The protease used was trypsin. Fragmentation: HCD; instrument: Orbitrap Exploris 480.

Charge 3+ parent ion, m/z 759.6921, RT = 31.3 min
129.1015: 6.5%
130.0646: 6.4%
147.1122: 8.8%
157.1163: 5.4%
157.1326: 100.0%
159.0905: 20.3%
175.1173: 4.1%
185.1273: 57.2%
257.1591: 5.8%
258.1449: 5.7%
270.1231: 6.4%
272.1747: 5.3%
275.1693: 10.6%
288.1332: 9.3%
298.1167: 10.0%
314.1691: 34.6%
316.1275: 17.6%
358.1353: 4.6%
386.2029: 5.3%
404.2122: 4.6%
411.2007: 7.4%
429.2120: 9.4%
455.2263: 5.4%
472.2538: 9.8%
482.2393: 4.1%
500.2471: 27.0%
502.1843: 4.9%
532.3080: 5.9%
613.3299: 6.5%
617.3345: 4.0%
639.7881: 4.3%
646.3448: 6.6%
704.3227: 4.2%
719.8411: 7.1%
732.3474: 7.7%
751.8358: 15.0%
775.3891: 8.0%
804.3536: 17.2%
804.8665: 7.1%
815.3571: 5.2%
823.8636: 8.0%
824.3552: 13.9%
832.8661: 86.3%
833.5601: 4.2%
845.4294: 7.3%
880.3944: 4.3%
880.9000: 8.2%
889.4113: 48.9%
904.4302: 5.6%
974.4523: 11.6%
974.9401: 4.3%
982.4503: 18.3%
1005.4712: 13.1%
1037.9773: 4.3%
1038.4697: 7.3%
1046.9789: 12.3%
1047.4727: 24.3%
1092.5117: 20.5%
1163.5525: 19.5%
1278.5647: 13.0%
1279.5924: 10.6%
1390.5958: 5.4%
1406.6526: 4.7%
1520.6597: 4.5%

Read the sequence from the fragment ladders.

With a charge of 3+, the precursor at m/z 759.6921 amounts to 2276.054 Da as a neutral molecule.

In the y series, reading runs from the C-terminus and begins at water plus a proton (19.018):
y1 147.1122: +128.0944 = K
y2 275.1693: +128.0571 = Q
y3 404.2122: +129.0429 = E
y4 532.3080: +128.0958 = K
y5 646.3448: +114.0368 = N
y6 775.3891: +129.0443 = E
y7 904.4302: +129.0411 = E
y8 1005.4712: +101.0410 = T
y9 1092.5117: +87.0405 = S
y10 1163.5525: +71.0408 = A
y11 1278.5647: +115.0122 = D
y13 1520.6597: +242.0950 = possibly N + Q (order not shown)
Taking the last y ion from MH+ leaves 756.40 = an open gap

The b series is read from the N-terminus and starts from a proton (1.007):
b2 185.1273: +184.1200 = possibly A + L/I (order not shown)
b3 314.1691: +129.0418 = E
b4 500.2471: +186.0780 = W
b5 613.3299: +113.0828 = L/I

From b 613.3299, y 1520.6597 and the neutral mass: 144.08 = an open gap

Reading, N- to C-terminus: [184.1200 Da]EWL[144.08 Da][242.0950 Da]DASTEENKEQK (unresolved stretches are given as masses). L stands for leucine or isoleucine, which have the same mass.

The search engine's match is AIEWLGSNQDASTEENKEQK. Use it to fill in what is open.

184.1200 Da is AI, whose residues add up to 184.121.
144.08 Da is GS, whose residues add up to 144.053.
242.0950 Da is NQ, whose residues add up to 242.102.
The peptide's calculated mass is 2276.056 Da.

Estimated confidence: high, 99%
Ion assignments: 147.1122 y1; 275.1693 y2; 404.2122 y3; 532.3080 y4; 646.3448 y5; 775.3891 y6; 904.4302 y7; 1005.4712 y8; 1092.5117 y9; 1163.5525 y10; 1278.5647 y11; 639.7881 y11^2+; 1520.6597 y13; 804.3536 y14^2+; 832.8661 y15^2+; 889.4113 y16^2+; 982.4503 y17^2+; 1046.9789 y18^2+; 185.1273 b2; 314.1691 b3; 500.2471 b4; 613.3299 b5; 129.1015 y1-H2O; 257.1591 y2-H2O; 258.1449 y2-NH3; 386.2029 y3-H2O; 751.8358 y13-H2O^2+; 823.8636 y15-H2O^2+; 824.3552 y15-NH3^2+; 880.3944 y16-H2O^2+; 880.9000 y16-NH3^2+; 1037.9773 y18-H2O^2+; 1038.4697 y18-NH3^2+; 482.2393 b4-H2O; 157.1326 a2; 472.2538 a4; 288.1332 EW-CO internal; 298.1167 EW-H2O internal; 316.1275 EW internal; 358.1353 NQD internal; 411.2007 IEW-H2O internal; 429.2120 IEW internal; 159.0905 Imm-W; 1047.4727 y18^2+ iso1